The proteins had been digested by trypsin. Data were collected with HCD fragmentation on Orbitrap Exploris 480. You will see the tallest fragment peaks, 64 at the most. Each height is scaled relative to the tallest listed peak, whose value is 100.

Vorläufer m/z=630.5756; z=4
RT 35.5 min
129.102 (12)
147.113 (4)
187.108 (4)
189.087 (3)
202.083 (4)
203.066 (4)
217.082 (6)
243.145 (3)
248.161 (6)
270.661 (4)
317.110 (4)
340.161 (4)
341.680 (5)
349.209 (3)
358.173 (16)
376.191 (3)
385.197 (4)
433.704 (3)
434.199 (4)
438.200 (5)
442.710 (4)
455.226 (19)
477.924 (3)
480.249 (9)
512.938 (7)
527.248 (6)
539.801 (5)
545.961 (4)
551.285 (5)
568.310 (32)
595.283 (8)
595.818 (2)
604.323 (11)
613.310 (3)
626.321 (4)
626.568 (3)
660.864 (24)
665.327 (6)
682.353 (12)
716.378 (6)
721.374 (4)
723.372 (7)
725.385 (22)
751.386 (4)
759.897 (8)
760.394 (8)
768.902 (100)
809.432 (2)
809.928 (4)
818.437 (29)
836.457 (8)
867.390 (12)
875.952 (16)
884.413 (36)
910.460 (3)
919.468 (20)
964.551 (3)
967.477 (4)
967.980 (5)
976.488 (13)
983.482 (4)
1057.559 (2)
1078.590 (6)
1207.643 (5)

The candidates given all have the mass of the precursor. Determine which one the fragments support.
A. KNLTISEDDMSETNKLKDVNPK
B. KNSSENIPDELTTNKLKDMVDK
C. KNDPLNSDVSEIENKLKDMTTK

The answer is C. b and y ions matched: 3 for A, 2 for B and 33 for C.

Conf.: 0.99
Fragment matches:
y1-18: 129.102
y1: 147.113
int. VS: 187.108
int. SE-28: 189.087
int. NS: 202.083
int. SD: 203.066
int. SE: 217.082
b2: 243.145
y2: 248.161
int. NSD: 317.110
b3-18: 340.161
b6^2: 341.680
y3: 349.209
b3: 358.173
b7-18^2: 376.191
b7^2: 385.197
b8-18^2: 433.704
b8-17^2: 434.199
b4-17: 438.200
b8^2: 442.710
b4: 455.226
y4: 480.249
y13^3: 512.938
b10-17^2: 527.248
y9^2: 539.801
y14^3: 545.961
b5-17: 551.285
b5: 568.310
y5: 595.283
y10^2: 604.323
y16^3: 613.310
precursor-17^4: 626.321
precursor-17^4 isotope: 626.568
y11^2: 660.864
b6-17: 665.327
b6: 682.353
y12-18^2: 716.378
y19^3: 721.374
y6: 723.372
y12^2: 725.385
y13-18^2: 759.897
y13-17^2: 760.394
y13^2: 768.902
y14-18^2: 809.432
y14-17^2: 809.928
y14^2: 818.437
y7: 836.457
b8-17: 867.390
y15^2: 875.952
b8: 884.413
y16-18^2: 910.460
y16^2: 919.468
y8: 964.551
y17-18^2: 967.477
y17-17^2: 967.980
y17^2: 976.488
b9: 983.482
y9: 1078.590
y10: 1207.643